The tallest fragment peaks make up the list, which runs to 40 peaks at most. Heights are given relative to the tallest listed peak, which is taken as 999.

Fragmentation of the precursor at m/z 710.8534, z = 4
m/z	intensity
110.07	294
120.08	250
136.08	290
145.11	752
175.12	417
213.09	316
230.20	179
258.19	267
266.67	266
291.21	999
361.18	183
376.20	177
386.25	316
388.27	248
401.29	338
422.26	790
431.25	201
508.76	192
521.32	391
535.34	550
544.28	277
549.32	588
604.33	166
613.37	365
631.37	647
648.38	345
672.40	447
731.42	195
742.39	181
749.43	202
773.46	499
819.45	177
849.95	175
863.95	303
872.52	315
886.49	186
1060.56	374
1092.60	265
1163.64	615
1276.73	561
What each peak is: y1 = 175.12 | y3 = 401.29 | y5 = 613.37 | b2++ = 266.67 | b12++ = 863.95 | immonium F = 120.08 | cleaved tag = 145.11
Ranking:
1) (+144.10)-K(+144.10)DSC(+57.02)SFFIRPAEPEDC(+57.02)PDILR, highly likely
Modified residues: an iTRAQ 4-plex tag on the N-terminus, an iTRAQ 4-plex tag on K1, carbamidomethylation on C4 and carbamidomethylation on C16
Formula: C118[13C]6H194N32[15N]2O38S2
Intensity explained: 19%
Bond coverage: 5 of 20
Protein's organism: Mus musculus

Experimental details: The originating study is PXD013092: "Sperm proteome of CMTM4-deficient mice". The sample material stems from Mus musculus. Conditions of this sample: material: sperm; itraq mix: Cmtm4 knockout and wild type. The peptides come from proteins digested with trypsin. MS instrument: Q Exactive.